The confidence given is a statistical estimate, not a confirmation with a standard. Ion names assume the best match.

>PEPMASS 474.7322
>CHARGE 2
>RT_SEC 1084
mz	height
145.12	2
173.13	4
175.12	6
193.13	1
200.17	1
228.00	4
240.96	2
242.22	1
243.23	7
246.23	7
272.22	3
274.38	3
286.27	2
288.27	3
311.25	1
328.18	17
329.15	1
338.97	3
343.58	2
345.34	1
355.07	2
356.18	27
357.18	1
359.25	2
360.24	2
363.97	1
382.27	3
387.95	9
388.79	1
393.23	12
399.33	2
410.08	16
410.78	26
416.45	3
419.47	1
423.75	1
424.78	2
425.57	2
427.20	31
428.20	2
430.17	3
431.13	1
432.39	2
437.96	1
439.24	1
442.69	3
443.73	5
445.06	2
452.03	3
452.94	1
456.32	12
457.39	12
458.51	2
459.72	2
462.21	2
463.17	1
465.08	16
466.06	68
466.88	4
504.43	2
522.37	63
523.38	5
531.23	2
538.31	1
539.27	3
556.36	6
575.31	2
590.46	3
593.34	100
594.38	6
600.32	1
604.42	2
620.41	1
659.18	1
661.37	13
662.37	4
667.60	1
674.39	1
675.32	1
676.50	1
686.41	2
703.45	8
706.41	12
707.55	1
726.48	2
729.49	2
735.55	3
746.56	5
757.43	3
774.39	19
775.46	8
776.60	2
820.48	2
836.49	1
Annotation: {"y1": 175.12, "y2": 246.23, "y3": 393.23, "y4": 522.37, "y5": 593.34, "y6": 706.41, "y7": 820.48, "y7++": 410.78, "b3": 243.23, "b4": 356.18, "b5": 427.20, "b6": 556.36, "b7": 703.45, "b8": 774.39, "b6-NH3": 539.27, "b7-NH3": 686.41, "b8-NH3": 757.43, "a4": 328.18, "a5": 399.33, "prec-H2O++": 466.06, "b4 isotope": 357.18, "b5 isotope": 428.20, "y4 isotope": 523.38, "y5 isotope": 594.38, "y6 isotope": 707.55, "b8 isotope": 775.46}
Proposed sequence: GANLAEM(ox)AR
Match confidence: near certain, 99%
Modified residues: oxidation on M7 | Theoretical neutral mass: 947.4495 Da | Precursor error: +0.4 ppm | Matched intensity: 68% | Neutral mass: 947.450 Da

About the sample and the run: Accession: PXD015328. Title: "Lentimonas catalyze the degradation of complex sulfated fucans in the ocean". enzyme=trypsin. Instrument used: LTQ Orbitrap. Fragmentation used: CID. The fragment scans are low resolution (about ±0.5 m/z).